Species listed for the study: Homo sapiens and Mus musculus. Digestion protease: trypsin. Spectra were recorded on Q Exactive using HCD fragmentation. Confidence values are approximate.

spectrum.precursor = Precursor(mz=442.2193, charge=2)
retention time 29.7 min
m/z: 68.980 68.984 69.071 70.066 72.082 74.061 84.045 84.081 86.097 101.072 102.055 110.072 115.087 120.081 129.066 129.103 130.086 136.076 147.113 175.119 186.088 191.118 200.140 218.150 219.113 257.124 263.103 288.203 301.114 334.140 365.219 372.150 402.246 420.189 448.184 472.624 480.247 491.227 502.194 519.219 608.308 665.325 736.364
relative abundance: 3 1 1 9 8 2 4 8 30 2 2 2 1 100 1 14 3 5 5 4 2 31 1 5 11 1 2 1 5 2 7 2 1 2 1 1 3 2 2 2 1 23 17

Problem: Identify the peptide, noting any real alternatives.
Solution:
1. FAGQDFAK (0.99)

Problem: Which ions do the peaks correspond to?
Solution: 84.045 -> imm. Q-NH3; 84.081 -> imm. K-NH3; 101.072 -> imm. Q; 120.081 -> imm. F; 129.066 -> internal-AG; 129.103 -> y(1)-H2O; 130.086 -> y(1)-NH3; 147.113 -> y(1); 186.088 -> internal-GQ; 191.118 -> a(2); 200.140 -> y(2)-H2O; 218.150 -> y(2); 219.113 -> b(2); 257.124 -> internal-AGQ; 263.103 -> internal-DF; 301.114 -> internal-GQD; 334.140 -> internal-DFA; 365.219 -> y(3); 372.150 -> internal-AGQD; 448.184 -> internal-GQDF; 480.247 -> y(4); 491.227 -> a(5); 502.194 -> b(5)-NH3; 519.219 -> b(5); 608.308 -> y(5); 665.325 -> y(6); 736.364 -> y(7)